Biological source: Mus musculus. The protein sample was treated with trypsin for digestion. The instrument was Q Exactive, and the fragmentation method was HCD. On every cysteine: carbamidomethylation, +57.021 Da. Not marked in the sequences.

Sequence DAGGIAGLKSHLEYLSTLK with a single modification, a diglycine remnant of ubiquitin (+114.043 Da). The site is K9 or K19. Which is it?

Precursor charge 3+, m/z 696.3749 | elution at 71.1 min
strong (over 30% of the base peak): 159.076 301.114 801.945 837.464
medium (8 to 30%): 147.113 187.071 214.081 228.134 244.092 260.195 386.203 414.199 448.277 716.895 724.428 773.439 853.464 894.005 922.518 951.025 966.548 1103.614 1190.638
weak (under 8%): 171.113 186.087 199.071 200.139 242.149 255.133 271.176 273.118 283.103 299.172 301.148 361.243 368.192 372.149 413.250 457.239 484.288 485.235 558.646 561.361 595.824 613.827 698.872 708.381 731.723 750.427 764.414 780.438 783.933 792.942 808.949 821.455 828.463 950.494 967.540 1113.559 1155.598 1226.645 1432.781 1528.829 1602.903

K9 is the modified position, so the peptide reads DAGGIAGLK[+114.0429]SHLEYLSTLK. The observation of y1 at 147.113, y4 at 448.277 and y10 at 1190.638 is consistent with K9 and inconsistent with K19.

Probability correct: 99%
Fragment annotation: {"y1": 147.113, "y2": 260.195, "y3": 361.243, "y4": 448.277, "y5": 561.361, "y6": 724.428, "y7": 853.464, "y8": 966.548, "y9": 1103.614, "y10": 1190.638, "y10^2+": 595.824, "y11": 1432.781, "y11^2+": 716.895, "y12^2+": 773.439, "y13^2+": 801.945, "y14^2+": 837.464, "y15^2+": 894.005, "y16^2+": 922.518, "y17^2+": 951.025, "b2": 187.071, "b3": 244.092, "b4": 301.114, "b5": 414.199, "b6": 485.235, "y11-17^2+": 708.381, "y12-17": 1528.829, "y13-18^2+": 792.942, "y14-18^2+": 828.463, "b4-18": 283.103, "a2": 159.076, "a4": 273.118, "a5": 386.203, "a6": 457.239, "internal GI": 171.113, "internal AGG": 186.087, "internal GGI": 228.134, "internal GIA": 242.149, "internal AGGI": 299.172, "internal GLK[+114.0429]": 413.250, "internal AGLK[+114.0429]": 484.288}